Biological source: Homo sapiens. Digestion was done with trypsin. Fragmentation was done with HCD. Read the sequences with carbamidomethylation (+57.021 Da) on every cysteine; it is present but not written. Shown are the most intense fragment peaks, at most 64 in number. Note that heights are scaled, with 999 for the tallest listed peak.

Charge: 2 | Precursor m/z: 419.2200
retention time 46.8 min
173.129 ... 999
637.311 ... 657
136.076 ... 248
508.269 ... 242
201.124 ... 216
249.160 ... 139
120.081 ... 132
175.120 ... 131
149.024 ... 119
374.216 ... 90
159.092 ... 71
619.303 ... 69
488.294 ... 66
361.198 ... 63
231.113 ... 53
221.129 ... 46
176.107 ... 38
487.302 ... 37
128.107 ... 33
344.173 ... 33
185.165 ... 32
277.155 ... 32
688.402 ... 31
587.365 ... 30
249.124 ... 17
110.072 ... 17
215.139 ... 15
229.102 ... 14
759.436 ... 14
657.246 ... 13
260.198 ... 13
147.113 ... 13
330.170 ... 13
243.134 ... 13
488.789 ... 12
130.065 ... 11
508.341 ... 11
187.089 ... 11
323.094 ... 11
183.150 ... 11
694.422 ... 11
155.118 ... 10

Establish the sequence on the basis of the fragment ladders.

The 2+ precursor at m/z 419.2200 corresponds to a neutral mass of 836.425 Da.

y ions, from the C-terminus, starting at water plus a proton (19.018):
y1 175.120: +156.102 = R
y2 361.198: +186.078 = W
y3 508.269: +147.071 = F
y4 637.311: +129.042 = E
Spacing between the final y ion and MH+: 200.12 = tentatively L/I + S, or T + V, order unknown

Here is the b series, read from the N-terminus and starting from a proton (1.007):
b2 201.124: +200.117 = tentatively L/I + S, or T + V, order unknown
b3 330.170: +129.046 = E
Delta mass, final b ion to full peptide (MH+ minus water): 489.25 = an unresolved gap

Combined: {200.117}EFWR. These steps give only the mass of each gap.

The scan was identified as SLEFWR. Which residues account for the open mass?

200.117 = SL (calculated 200.116)
Peptide mass: 836.418 Da (calculated).

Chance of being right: 0.90
What each peak is: 175.120 [y1 +R] | 361.198 [y2 +W] | 508.269 [y3 +F] | 637.311 [y4 +E] | 201.124 [b2 +SL] | 330.170 [b3 +E] | 344.173 [y2-NH3] | 619.303 [y4-H2O] | 173.129 [a2] | 215.139 [int. LE-CO] | 243.134 [int. LE] | 120.081 [F immonium] | 159.092 [W immonium]